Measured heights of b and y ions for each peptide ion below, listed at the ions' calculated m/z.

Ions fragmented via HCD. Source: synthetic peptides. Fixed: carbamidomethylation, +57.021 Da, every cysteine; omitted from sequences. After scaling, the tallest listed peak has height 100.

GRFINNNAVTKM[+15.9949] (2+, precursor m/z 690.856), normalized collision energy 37
166.053(30) = y1
214.130(9) = b2
294.148(48) = y2
351.688(2) = b6(2+)
361.198(6) = b3
395.196(32) = y3
408.709(24) = b7(2+)
444.228(27) = b8(2+)
474.282(12) = b4
493.762(2) = b9(2+)
494.264(5) = y4
544.286(5) = b10(2+)
588.325(16) = b5
702.368(25) = b6
816.411(51) = b7
887.448(100) = b8
907.430(3) = y8
986.517(74) = b9
1087.564(37) = b10
1215.659(12) = b11

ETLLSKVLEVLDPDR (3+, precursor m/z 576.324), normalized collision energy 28
175.119(9) = y1
194.103(5) = y3(2+)
231.098(11) = b2
251.616(3) = y4(2+)
308.158(13) = y5(2+)
344.182(5) = b3
357.693(6) = y6(2+)
387.199(100) = y3
457.266(2) = b4
502.226(59) = y4
507.298(3) = b9(2+)
556.832(2) = b10(2+)
592.338(6) = y10(2+)
615.310(46) = y5
635.854(25) = y11(2+)
692.396(19) = y12(2+)
714.378(16) = y6
748.938(20) = y13(2+)
771.461(3) = b7
799.462(2) = y14(2+)
843.421(10) = y7
956.505(5) = y8
1013.588(5) = b9
1055.573(2) = y9
1112.656(3) = b10

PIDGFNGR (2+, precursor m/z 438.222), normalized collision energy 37
175.119(18) = y1
211.144(8) = b2
232.140(28) = y2
326.171(4) = b3
346.183(7) = y3
493.252(4) = y4
550.273(100) = y5
665.300(86) = y6
778.384(37) = y7

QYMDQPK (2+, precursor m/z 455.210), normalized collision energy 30
147.113(10) = y1
244.166(100) = y2
292.129(4) = b2
309.649(10) = y5(2+)
372.224(17) = y3
391.181(2) = y6(2+)
487.251(76) = y4
538.197(3) = b4
618.292(99) = y5
763.308(3) = b6
781.355(13) = y6

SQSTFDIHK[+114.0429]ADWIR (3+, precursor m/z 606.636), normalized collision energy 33
175.119(23) = y1
216.098(63) = b2
288.203(7) = y2
303.130(7) = b3
451.746(3) = y6(2+)
474.282(57) = y3
520.275(75) = y7(2+)
576.817(47) = y8(2+)
589.309(25) = y4
634.331(26) = y9(2+)
660.346(65) = y5
707.865(42) = y10(2+)
758.389(28) = y11(2+)
801.905(100) = y12(2+)
902.484(81) = y6
1039.543(71) = y7
1152.627(12) = y8
1267.654(17) = y9
1414.723(4) = y10

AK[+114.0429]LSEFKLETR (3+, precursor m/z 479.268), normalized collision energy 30
175.119(4) = y1
259.650(2) = y4(2+)
276.167(26) = y2
314.182(12) = b2
323.698(7) = y5(2+)
397.232(24) = y6(2+)
405.209(16) = y3
427.266(4) = b3
461.753(5) = y7(2+)
505.269(42) = y8(2+)
516.298(4) = b8(2+)
518.293(46) = y4
561.811(100) = y9(2+)
643.341(5) = b5
646.388(13) = y5
682.880(10) = y10(2+)
790.409(4) = b6
793.457(11) = y6
922.499(4) = y7
1009.531(7) = y8
1122.615(2) = y9